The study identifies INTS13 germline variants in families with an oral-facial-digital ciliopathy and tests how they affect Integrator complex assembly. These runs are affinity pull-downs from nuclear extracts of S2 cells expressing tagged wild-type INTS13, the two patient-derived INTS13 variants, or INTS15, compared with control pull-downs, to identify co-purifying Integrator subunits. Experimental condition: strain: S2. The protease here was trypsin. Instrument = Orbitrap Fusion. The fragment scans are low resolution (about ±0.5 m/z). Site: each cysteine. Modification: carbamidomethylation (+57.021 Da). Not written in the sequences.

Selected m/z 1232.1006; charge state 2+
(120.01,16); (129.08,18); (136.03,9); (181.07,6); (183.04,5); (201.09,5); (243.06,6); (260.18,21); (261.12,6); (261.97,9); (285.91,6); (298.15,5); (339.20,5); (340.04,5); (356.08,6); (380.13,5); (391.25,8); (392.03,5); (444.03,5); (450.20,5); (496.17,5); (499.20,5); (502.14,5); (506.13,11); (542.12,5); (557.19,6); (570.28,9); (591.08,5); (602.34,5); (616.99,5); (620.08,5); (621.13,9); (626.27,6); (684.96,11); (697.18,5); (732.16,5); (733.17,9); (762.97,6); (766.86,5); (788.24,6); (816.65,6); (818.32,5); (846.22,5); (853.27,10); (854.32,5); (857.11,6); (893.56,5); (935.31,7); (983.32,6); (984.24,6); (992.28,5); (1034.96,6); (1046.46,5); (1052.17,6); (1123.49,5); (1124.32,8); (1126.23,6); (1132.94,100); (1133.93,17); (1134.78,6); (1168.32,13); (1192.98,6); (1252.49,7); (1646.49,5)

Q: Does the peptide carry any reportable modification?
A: Negative.

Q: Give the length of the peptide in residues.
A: Residue count: 22.

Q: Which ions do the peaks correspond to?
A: 1132.94 y20^2+, 260.18 y2, 1168.32 y21^2+, 506.13 y4, 733.17 y6, 136.03 imm Y, 391.25 y3, 1252.49 b12, 243.06 y2-17, 983.32 y8, 183.04 b2-17, 620.08 y5, 1123.49 b11

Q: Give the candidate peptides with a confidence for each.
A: KAPPTAEELDAELDSYINDMKI (secure, 99%)